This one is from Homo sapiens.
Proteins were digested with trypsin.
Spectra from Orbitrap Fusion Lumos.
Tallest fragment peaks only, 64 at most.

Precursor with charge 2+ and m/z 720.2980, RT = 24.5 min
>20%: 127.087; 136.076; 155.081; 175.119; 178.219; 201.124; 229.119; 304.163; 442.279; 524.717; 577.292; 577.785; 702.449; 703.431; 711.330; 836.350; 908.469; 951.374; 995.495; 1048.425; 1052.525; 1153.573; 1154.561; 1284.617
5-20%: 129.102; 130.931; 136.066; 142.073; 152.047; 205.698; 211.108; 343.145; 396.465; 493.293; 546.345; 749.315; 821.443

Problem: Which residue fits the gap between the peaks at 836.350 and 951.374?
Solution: That is a gap of 115.024, so it matches aspartate (D) (residue mass 115.027).

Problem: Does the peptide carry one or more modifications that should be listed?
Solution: No.

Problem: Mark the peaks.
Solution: 1048.425 [y10+], 136.076 [immonium Y], 836.350 [y8+], 304.163 [y2+], 201.124 [a2+], 229.119 [b2+], 951.374 [y9+], 175.119 [y1+], 524.717 [y10++], 749.315 [y7+], 211.108 [b2-H2O+]

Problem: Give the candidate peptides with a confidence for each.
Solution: EVYPDSGSADDER (confidence 99%)